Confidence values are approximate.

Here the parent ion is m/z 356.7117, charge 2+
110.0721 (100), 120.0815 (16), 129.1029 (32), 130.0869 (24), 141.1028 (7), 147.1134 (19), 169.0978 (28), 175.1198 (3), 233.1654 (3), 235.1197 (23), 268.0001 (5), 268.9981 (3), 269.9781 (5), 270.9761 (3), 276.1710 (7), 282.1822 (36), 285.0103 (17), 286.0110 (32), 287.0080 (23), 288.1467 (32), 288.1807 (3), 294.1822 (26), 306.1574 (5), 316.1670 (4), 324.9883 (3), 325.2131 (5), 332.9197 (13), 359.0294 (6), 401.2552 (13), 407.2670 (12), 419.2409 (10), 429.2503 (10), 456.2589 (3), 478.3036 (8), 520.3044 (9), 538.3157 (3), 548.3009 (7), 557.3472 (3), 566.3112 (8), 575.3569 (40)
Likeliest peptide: HPALFK, very strong
Modified residues: none | Elemental formula: C35H53N9O7 | Theoretical neutral mass: 711.4068 Da | Precursor mass error: +2.9 ppm | Cleavages seen: 5 of 5 | Organism: Homo sapiens | Measured neutral mass: 711.409 Da | Residues the ladder does not order: none
What each peak is: 147.1134 = y1; 294.1822 = y2; 407.2670 = y3; 478.3036 = y4; 575.3569 = y5; 288.1807 = y5(2+); 235.1197 = b2; 306.1574 = b3; 419.2409 = b4; 566.3112 = b5; 129.1029 = y1-H2O; 130.0869 = y1-NH3; 276.1710 = y2-H2O; 288.1467 = b3-H2O; 548.3009 = b5-H2O; 538.3157 = a5; 141.1028 = internal PA-CO; 169.0978 = internal PA; 282.1822 = internal PAL; 429.2503 = internal PALF; 110.0721 = H immonium; 120.0815 = F immonium

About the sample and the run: The biological material was derived from Homo sapiens. Proteins were proteolysed with trypsin. Precursors were fragmented using HCD.